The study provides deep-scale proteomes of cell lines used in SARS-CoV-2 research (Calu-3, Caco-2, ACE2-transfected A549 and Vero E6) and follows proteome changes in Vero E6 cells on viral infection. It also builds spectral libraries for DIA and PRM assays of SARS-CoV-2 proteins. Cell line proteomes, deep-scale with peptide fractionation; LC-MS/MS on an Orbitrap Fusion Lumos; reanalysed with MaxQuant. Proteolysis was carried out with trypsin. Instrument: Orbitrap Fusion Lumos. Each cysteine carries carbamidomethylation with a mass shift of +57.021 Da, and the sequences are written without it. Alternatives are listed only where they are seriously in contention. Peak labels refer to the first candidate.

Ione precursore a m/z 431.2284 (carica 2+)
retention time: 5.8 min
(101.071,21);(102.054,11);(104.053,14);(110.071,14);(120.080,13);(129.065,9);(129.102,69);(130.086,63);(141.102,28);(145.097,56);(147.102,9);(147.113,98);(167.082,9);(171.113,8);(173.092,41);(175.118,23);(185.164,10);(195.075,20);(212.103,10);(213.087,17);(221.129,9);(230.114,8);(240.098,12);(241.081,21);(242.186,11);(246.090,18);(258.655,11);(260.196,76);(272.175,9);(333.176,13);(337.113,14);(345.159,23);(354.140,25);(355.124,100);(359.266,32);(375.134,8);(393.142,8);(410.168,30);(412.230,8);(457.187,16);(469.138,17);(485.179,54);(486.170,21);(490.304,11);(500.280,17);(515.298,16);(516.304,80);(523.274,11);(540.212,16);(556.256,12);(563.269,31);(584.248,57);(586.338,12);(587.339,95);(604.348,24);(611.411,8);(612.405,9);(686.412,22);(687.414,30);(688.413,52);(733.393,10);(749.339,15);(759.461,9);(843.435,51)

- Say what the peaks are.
  m/z 355.12: b3-17
m/z 147.11: y1
m/z 260.20: y2
m/z 129.10: y1-18
m/z 130.09: y1-17
m/z 584.25: b5-18
m/z 485.18: b4-18
m/z 359.27: y3
m/z 354.14: b3-18
m/z 604.35: y5
m/z 345.16: NMV internal
m/z 486.17: b4-17
m/z 241.08: b2-17
m/z 101.07: a1
m/z 104.05: immonium M
m/z 240.10: b2-18
m/z 242.19: y2-18
m/z 490.30: y4
m/z 102.05: immonium E
m/z 733.39: y6
m/z 375.13: ENM internal
m/z 230.11: a2

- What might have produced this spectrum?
  QENMVLK, probability 99%

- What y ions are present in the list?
  y1, y2, y3, y4, y5 and y6.

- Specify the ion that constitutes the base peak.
  Identity of m/z 355.124: b3-17 - the first 3 residues (QEN), charge 1+ after loss of ammonia.

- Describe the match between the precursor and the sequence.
  With a calculated m/z of 431.2286, the error comes to -0.4 ppm.

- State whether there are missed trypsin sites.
  It has none.